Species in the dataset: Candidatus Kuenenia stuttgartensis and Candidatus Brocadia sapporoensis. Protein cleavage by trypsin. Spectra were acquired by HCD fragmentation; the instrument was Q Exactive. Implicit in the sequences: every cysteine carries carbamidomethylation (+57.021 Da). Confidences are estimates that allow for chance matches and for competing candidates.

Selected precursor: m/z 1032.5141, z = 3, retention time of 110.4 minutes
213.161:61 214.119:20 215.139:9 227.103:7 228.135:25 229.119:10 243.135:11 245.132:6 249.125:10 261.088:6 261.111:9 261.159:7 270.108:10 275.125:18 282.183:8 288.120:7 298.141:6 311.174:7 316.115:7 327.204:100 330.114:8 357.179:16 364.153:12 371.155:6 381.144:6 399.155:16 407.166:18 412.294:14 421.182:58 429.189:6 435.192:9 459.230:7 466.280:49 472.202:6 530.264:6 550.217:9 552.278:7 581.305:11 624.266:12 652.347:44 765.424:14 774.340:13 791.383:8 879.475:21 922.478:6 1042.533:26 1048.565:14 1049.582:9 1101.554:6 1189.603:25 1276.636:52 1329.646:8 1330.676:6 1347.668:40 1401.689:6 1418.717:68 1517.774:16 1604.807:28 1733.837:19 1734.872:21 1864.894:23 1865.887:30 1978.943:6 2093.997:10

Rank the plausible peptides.
LVNIEDATFDIMESVAASFYNIADYKR
Estimated confidence: 99%
Competing matches: none in contention

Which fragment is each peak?
327.204 → b3
1418.717 → y12
213.161 → b2
1276.636 → y10
466.280 → y3
652.347 → y5
1347.668 → y11
1865.887 → y16 13C
1604.807 → y14
1042.533 → y8
228.135 → internal NI
1189.603 → y9
1864.894 → y16
879.475 → y7
214.119 → internal VN
1733.837 → y15
1517.774 → y13
357.179 → internal NIE
765.424 → y6
364.153 → internal TFD
243.135 → internal IE
581.305 → y4
229.119 → internal DI
249.125 → internal TF
270.108 → internal DAT-H2O
215.139 → internal IE-CO
1329.646 → y11-H2O
316.115 → internal EDA
288.120 → internal DAT
245.132 → internal IM
472.202 → internal NIED
1401.689 → y12-NH3

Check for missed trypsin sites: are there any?
1 (after K26).

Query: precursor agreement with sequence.
The error is +8.0 ppm, given a calculated m/z of 1032.5059.